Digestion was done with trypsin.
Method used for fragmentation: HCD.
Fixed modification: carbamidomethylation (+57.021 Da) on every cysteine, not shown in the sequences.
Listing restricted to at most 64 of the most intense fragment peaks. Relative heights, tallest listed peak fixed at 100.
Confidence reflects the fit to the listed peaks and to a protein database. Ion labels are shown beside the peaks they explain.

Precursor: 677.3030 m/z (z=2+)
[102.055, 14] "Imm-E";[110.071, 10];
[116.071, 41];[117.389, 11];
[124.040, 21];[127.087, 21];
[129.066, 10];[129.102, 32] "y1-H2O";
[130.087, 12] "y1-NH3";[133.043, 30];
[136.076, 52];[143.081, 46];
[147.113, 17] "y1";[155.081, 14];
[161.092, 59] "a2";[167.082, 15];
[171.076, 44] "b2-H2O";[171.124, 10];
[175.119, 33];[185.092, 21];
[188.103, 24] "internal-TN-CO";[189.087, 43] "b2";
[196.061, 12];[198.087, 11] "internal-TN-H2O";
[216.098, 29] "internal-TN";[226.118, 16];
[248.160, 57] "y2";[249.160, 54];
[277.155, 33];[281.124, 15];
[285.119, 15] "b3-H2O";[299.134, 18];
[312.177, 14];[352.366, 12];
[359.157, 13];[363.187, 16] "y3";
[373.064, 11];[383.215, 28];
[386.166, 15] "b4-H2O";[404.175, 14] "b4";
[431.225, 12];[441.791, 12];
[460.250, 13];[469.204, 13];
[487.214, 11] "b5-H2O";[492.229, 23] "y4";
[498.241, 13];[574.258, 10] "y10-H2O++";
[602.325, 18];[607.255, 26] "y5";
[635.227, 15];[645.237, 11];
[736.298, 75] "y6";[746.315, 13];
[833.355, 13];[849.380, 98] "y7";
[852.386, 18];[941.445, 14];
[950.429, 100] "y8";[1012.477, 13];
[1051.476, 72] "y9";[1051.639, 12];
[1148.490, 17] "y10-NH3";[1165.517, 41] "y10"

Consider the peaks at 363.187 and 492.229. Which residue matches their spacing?
The peaks are 129.042 apart, matching glutamate (E) with residue mass 129.043.

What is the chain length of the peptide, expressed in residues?
A total of 12 residues.

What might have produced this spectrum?
#1 STNTTIEDEDTK [confident, 99%]

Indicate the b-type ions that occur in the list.
b2 and b4.

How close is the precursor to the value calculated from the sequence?
Theoretical m/z 677.3044; mass error -2.1 ppm.